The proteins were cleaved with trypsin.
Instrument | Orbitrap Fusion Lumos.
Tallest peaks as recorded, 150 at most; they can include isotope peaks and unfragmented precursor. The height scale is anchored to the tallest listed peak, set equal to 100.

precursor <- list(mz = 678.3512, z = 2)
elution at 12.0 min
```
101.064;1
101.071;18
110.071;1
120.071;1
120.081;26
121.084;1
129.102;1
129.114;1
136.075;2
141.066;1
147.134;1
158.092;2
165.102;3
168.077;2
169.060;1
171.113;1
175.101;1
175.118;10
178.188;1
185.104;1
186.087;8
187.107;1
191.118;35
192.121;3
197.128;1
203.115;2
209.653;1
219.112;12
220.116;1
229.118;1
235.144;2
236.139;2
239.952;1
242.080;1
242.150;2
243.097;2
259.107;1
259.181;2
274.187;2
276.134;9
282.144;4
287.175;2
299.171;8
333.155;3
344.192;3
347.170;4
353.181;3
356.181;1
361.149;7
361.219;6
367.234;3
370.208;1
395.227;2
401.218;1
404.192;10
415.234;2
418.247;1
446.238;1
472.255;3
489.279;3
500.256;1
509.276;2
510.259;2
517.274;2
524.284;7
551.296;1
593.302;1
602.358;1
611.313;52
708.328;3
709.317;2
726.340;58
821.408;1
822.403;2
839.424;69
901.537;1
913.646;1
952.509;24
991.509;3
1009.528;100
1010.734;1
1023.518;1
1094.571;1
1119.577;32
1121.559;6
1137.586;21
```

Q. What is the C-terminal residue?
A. R, arginine.

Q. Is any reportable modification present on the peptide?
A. Negative.

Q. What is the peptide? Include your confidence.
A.
1) AFQGLLDSYSVR	99%

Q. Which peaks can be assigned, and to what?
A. 1009.528 y9; 839.424 y7; 726.340 y6; 611.313 y5; 191.118 a2; 1119.577 y10-H2O; 120.081 immonium F; 952.509 y8; 1137.586 y10; 101.071 immonium Q; 219.112 b2; 175.118 y1; 404.192 b4; 276.134 int FQ; 299.171 int QGL; 186.087 int QG; 524.284 y4; 361.219 y3; 347.170 b3; 333.155 int FQG; 489.279 a5; 991.509 y9-H2O; 344.192 y3-NH3; 192.121 a2 iso1; 708.328 y6-H2O; 136.075 immonium Y; 274.187 y2; 709.317 y6-NH3; 158.092 y1-NH3; 517.274 b5; 822.403 y7-NH3; 593.302 y5-H2O; 121.084 immonium F iso1; 229.118 int LD; 171.113 int GL; 446.238 int FQGL; 220.116 b2 iso1; 821.408 y7-H2O; 187.107 int SV; 129.114 immonium R

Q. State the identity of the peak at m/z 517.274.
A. The ion b5 accounts for m/z 517.274: the first 5 residues (AFQGL), charge 1+.